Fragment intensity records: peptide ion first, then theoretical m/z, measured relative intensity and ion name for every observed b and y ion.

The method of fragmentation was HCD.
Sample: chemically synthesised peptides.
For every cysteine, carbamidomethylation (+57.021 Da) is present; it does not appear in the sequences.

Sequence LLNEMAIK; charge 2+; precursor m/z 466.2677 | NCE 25
{147.113, 0.04} (y1); {227.175, 0.23} (b2); {260.197, 0.02} (y2); {331.234, 0.03} (y3); {341.218, 0.02} (b3);
{353.184, 0.01} (y6(2+)); {409.726, 0.02} (y7(2+)); {462.274, 0.04} (y4); {591.317, 0.07} (y5); {672.339, 0.02} (b6);
{705.360, 1.00} (y6); {818.444, 0.25} (y7)

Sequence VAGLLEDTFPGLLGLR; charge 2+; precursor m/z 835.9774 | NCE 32
{171.113, 0.24} (b2); {175.119, 0.09} (y1); {228.134, 0.81} (b3); {288.203, 0.02} (y2); {341.218, 0.33} (b4);
{345.224, 0.14} (y3); {454.302, 0.08} (b5); {458.309, 0.11} (y4); {571.393, 0.02} (y5); {583.345, 0.03} (b6);
{628.414, 0.07} (y6); {698.372, 0.02} (b7); {725.467, 1.00} (y7); {799.420, 0.02} (b8); {872.535, 0.31} (y8);
{973.583, 0.39} (y9); {1088.610, 0.51} (y10); {1217.652, 0.73} (y11); {1330.737, 0.47} (y12); {1443.821, 0.02} (y13);
{1500.842, 0.05} (y14)

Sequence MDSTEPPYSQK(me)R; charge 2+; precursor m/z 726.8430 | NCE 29
{175.119, 0.03} (y1); {247.075, 0.05} (b2); {334.107, 0.04} (b3); {396.722, 0.03} (y6(2+)); {435.154, 0.05} (b4);
{445.248, 0.93} (y7(2+)); {509.769, 0.03} (y8(2+)); {564.197, 0.05} (b5); {603.809, 0.51} (y10(2+)); {661.323, 0.05} (y11(2+));
{792.436, 0.11} (y6); {889.489, 1.00} (y7); {1119.579, 0.04} (y9)

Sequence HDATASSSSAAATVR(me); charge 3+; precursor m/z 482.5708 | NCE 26
{189.135, 0.08} (y1); {253.093, 0.02} (b2); {266.166, 0.02} (y5(2+)); {288.203, 0.08} (y2); {292.127, 0.08} (b6(2+));
{301.685, 0.02} (y6(2+)); {335.643, 0.03} (b7(2+)); {389.251, 0.33} (y3); {422.675, 0.02} (b9(2+)); {425.178, 0.06} (b4);
{458.194, 0.02} (b10(2+)); {460.288, 0.72} (y4); {493.712, 0.03} (b11(2+)); {496.215, 0.17} (b5); {531.325, 1.00} (y5);
{583.247, 0.21} (b6); {602.362, 0.45} (y6); {670.279, 0.13} (b7); {689.394, 0.28} (y7); {757.311, 0.09} (b8);
{776.426, 0.10} (y8); {844.343, 0.07} (b9); {863.458, 0.02} (y9); {915.380, 0.07} (b10)

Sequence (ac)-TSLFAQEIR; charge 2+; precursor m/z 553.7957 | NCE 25
{175.119, 0.12} (y1); {231.098, 0.03} (b2); {288.203, 0.09} (y2); {344.182, 0.45} (b3); {382.208, 0.11} (y6(2+));
{417.246, 0.10} (y3); {438.751, 0.07} (y7(2+)); {482.267, 0.06} (y8(2+)); {491.250, 0.21} (b4); {545.304, 0.30} (y4);
{562.287, 0.06} (b5); {616.341, 0.72} (y5); {763.410, 1.00} (y6); {819.388, 0.03} (b7); {876.494, 0.07} (y7);
{963.526, 0.04} (y8)

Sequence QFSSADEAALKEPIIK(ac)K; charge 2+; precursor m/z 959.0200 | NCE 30
{147.113, 0.13} (y1); {276.134, 0.28} (b2); {317.218, 1.00} (y2); {363.166, 0.12} (b3); {430.302, 0.39} (y3);
{640.439, 0.67} (y5); {765.305, 0.04} (b7); {769.482, 0.33} (y6); {777.940, 0.05} (y14(2+)); {821.457, 0.13} (y15(2+));
{894.991, 0.05} (y16(2+)); {897.577, 0.32} (y7); {907.379, 0.07} (b9); {1010.661, 0.24} (y8); {1081.698, 0.31} (y9);
{1152.735, 0.23} (y10); {1277.601, 0.07} (b12); {1281.778, 0.20} (y11); {1396.805, 0.15} (y12); {1467.842, 0.05} (y13)

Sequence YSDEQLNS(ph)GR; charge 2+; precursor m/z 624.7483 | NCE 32
{175.119, 0.21} (y1); {232.140, 0.63} (y2); {251.103, 0.78} (b2); {366.130, 0.67} (b3); {399.139, 0.28} (y3);
{495.172, 0.27} (b4); {513.182, 0.48} (y4); {623.231, 0.19} (b5); {626.266, 0.87} (y5); {736.315, 0.42} (b6);
{754.324, 0.08} (y6); {883.367, 0.50} (y7); {998.394, 1.00} (y8); {1085.426, 0.82} (y9)

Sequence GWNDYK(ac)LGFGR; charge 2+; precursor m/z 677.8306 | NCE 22
{175.119, 0.07} (y1); {232.140, 0.38} (y2); {244.108, 0.52} (b2); {358.151, 0.16} (b3); {379.209, 0.18} (y3);
{436.230, 1.00} (y4); {441.745, 0.03} (y7(2+)); {473.178, 0.23} (b4); {549.314, 0.73} (y5); {556.280, 0.60} (y9(2+));
{636.241, 0.14} (b5); {719.420, 0.52} (y6); {806.347, 0.24} (b6); {882.483, 0.36} (y7); {919.431, 0.31} (b7);
{976.452, 0.09} (b8); {997.510, 0.52} (y8); {1111.553, 0.77} (y9); {1123.521, 0.19} (b9)

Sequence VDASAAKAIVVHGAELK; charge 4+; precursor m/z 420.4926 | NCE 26
{147.113, 0.11} (y1); {215.103, 0.14} (b2); {260.197, 0.27} (y2); {286.140, 0.01} (b3); {327.682, 0.20} (y6(2+));
{377.216, 0.06} (y7(2+)); {389.239, 0.02} (y3); {412.587, 0.01} (y12(3+)); {414.235, 0.01} (b9(2+)); {426.751, 0.05} (y8(2+));
{436.266, 0.07} (y13(3+)); {460.277, 0.03} (y4); {465.277, 0.24} (y14(3+)); {483.293, 0.05} (y9(2+)); {488.956, 0.45} (y15(3+));
{517.298, 0.26} (y5); {518.811, 0.10} (y10(2+)); {527.298, 1.00} (y16(3+)); {582.859, 0.10} (y11(2+)); {618.377, 0.11} (y12(2+));
{653.896, 0.09} (y13(2+)); {654.357, 0.25} (y6); {697.412, 0.20} (y14(2+)); {710.383, 0.02} (b15(2+)); {714.378, 0.02} (b8);
{753.425, 0.09} (y7); {827.462, 0.09} (b9); {852.494, 0.07} (y8); {926.531, 0.06} (b10); {965.578, 0.03} (y9);
{1036.615, 0.05} (y10)

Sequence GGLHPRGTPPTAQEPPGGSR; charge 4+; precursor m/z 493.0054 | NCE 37
{175.119, 0.11} (y1); {237.127, 0.24} (y5(2+)); {285.653, 0.42} (y6(2+)); {319.172, 0.03} (y3); {338.188, 0.02} (b7(2+));
{365.193, 0.11} (b4); {376.194, 0.20} (y4); {388.712, 0.08} (b8(2+)); {414.204, 0.02} (y8(2+)); {437.238, 0.12} (b9(2+));
{473.247, 1.00} (y5); {485.764, 0.11} (b10(2+)); {536.288, 0.22} (b11(2+)); {570.299, 0.69} (y6); {571.807, 0.11} (b12(2+));
{581.296, 0.03} (y17(3+)); {635.836, 0.10} (b13(2+)); {699.342, 0.05} (y7); {700.357, 0.03} (b14(2+)); {776.416, 0.15} (b8);
{1071.569, 0.04} (b11); {1142.607, 0.08} (b12); {1650.835, 0.02} (b17)

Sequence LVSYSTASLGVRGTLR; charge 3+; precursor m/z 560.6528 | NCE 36
{175.119, 0.09} (y1); {213.160, 0.12} (b2); {300.192, 0.02} (b3); {446.272, 0.02} (y4); {479.793, 0.02} (y9(2+));
{515.312, 0.04} (y10(2+)); {565.836, 0.08} (y11(2+)); {609.352, 0.29} (y12(2+)); {690.883, 0.14} (y13(2+)); {734.399, 1.00} (y14(2+));
{783.934, 0.07} (y15(2+))